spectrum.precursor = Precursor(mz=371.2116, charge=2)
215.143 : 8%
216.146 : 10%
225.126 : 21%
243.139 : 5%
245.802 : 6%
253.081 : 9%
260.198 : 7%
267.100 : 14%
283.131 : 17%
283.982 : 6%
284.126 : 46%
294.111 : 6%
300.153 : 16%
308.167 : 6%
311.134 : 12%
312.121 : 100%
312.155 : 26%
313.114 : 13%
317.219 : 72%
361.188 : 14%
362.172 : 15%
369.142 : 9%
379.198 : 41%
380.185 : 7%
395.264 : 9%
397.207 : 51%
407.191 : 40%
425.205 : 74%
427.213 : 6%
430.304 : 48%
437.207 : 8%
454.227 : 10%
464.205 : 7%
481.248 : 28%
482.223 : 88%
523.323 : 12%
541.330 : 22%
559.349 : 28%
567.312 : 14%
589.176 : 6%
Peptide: (-17.03)-QAELGLK
Confidence in the match: good, 85%
Modified residues: cyclisation to pyroglutamate on the N-terminus
Chemical formula: C33H56N8O11
Theoretical neutral mass: 740.4069 Da
Bond coverage: 4 of 6
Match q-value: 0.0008
Order not shown by the fragments: Q1-A2, L6-K7
Peak annotations: 312.121 (b3) | 482.223 (b5) | 425.205 (b4) | 317.219 (y3) | 397.207 (a4) | 430.304 (y4) | 284.126 (a3) | 407.191 (b4-H2O) | 559.349 (y5) | 260.198 (y2) | 294.111 (b3-H2O)

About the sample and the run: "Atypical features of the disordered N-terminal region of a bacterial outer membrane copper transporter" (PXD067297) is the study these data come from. The sample under study is from Caulobacter vibrioides NA1000. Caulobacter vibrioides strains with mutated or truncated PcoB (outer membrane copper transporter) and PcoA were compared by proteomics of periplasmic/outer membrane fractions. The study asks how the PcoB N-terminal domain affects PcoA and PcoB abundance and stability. The sample: strain: NA1000; medium: PYE. The digestion used trypsin. Acquisition instrument: timsTOF Pro.